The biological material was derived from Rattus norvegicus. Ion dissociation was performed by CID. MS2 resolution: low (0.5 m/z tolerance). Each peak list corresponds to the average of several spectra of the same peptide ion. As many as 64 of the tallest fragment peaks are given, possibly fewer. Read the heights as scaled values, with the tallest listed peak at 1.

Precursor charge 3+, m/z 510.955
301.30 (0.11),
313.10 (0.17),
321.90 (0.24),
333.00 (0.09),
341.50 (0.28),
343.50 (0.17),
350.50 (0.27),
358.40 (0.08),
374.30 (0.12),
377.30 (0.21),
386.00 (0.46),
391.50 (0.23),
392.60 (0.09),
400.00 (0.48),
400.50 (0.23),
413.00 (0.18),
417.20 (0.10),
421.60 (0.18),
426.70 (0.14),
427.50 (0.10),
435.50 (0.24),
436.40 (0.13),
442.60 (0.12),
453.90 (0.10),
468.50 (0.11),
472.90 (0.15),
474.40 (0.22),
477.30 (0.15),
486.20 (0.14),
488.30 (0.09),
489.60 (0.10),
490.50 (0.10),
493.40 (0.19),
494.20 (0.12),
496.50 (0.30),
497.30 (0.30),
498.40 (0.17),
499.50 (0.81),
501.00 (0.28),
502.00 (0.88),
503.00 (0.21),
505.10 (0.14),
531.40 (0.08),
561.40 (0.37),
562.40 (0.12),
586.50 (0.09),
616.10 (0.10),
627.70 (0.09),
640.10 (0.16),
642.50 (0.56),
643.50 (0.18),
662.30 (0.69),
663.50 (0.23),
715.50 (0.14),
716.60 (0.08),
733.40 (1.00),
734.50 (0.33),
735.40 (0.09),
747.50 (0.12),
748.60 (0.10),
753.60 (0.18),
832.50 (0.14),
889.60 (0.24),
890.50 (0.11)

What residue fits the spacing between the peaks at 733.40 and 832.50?
The spacing comes out at 99.10. That corresponds to valine (V), residue mass 99.07.

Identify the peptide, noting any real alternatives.
SGRVNKGVATSWLR (high, 99%)

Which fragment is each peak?
301.30  b3
321.90  b6^2
350.50  b7^2
400.00  b8^2
435.50  b9^2
474.40  y3
561.40  y4
562.40  y4 iso1
616.10  y11^2
642.50  b6
643.50  b6 iso1
662.30  y5
733.40  y6
734.50  y6 iso1
832.50  y7
889.60  y8
890.50  y8 iso1

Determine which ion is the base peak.
Ion: y6. m/z: 733.40. Corresponds to the last 6 residues (ATSWLR), charge 1+.

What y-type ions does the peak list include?
y3, y4, y5, y6, y7, y8 and y11.